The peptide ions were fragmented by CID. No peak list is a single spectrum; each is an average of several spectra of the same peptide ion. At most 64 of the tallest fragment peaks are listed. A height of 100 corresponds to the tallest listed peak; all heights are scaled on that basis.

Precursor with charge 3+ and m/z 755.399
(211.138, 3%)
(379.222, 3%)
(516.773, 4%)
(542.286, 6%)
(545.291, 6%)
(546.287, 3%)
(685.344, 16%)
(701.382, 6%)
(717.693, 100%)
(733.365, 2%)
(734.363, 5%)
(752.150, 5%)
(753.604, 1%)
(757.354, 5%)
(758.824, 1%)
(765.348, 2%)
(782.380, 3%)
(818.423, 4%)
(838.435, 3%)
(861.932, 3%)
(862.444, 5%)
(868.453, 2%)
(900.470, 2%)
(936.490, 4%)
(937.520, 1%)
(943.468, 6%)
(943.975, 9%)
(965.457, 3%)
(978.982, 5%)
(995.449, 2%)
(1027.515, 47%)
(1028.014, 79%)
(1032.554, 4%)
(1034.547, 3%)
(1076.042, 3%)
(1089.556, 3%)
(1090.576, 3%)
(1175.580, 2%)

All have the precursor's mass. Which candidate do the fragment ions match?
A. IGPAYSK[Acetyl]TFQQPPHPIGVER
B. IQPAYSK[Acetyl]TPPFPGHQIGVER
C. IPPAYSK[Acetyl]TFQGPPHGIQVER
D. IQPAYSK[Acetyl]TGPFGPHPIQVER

Selected: C, IPPAYSK[Acetyl]TFQGPPHGIQVER. Count of matched b and y ions: 2 for A, 5 for B, 19 for C and 3 for D.

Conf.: confident, 99%
Peak labels: 211.14 = b2+; 379.22 = b4+; 516.77 = y9++; 542.29 = b5+; 545.29 = y10++; 685.34 = y18+++; 701.38 = y6+; 717.69 = y19+++; 733.37 = y13++; 782.38 = b14++; 818.42 = y14++; 838.44 = y7+; 861.93 = y15++; 862.44 = y15++ iso1; 900.47 = b8+; 943.47 = y16++; 943.98 = y16++ iso1; 978.98 = y17++; 1027.52 = y18++; 1028.01 = y18++ iso1; 1032.55 = y9+; 1076.04 = y19++; 1089.56 = y10+; 1090.58 = y10+ iso1; 1175.58 = b10+